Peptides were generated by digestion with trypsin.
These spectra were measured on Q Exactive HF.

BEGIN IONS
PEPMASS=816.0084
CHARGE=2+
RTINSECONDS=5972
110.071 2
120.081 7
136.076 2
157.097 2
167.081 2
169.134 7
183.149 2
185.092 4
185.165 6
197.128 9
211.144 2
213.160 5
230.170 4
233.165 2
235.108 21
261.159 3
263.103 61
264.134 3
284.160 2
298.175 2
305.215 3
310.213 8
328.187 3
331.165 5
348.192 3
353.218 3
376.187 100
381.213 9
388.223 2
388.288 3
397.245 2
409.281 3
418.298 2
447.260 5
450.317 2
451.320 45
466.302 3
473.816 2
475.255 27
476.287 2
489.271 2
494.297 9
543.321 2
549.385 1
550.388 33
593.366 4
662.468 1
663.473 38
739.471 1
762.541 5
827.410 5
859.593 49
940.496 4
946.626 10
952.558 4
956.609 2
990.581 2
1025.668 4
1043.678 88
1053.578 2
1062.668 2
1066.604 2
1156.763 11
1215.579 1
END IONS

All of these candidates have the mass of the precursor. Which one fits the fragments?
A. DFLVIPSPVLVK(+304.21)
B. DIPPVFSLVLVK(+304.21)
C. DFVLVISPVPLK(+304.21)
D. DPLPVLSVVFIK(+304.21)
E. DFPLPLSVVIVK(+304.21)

Answer: A, DFLVIPSPVLVK(+304.21). Series b and y, matched ions: 12 for A, 4 for B, 4 for C, 1 for D and 5 for E.

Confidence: 99%
Assigned peaks: 120.081 (imm(F)); 157.097 (int PS-CO); 167.081 (int PS-H2O); 169.134 (int PV-CO); 183.149 (int IP-CO); 185.092 (int PS); 185.165 (int LV-CO); 197.128 (int PV); 211.144 (int IP); 213.160 (int LV); 233.165 (int FL-CO); 235.108 (a(2)); 261.159 (int FL); 263.103 (b(2)); 284.160 (int SPV); 298.175 (int IPS); 305.215 (cleaved tag); 310.213 (int VIP); 348.192 (a(3)); 376.187 (b(3)); 381.213 (int PSPV); 397.245 (int VIPS); 409.281 (int PVLV); 447.260 (a(4)); 451.320 (y(1)); 473.816 (y(6)^2); 475.255 (b(4)); 494.297 (int PSPVL); 550.388 (y(2)); 593.366 (int PSPVLV); 663.473 (y(3)); 762.541 (y(4)); 859.593 (y(5)); 946.626 (y(6)); 1025.668 (y(7)-H2O); 1043.678 (y(7)); 1156.763 (y(8))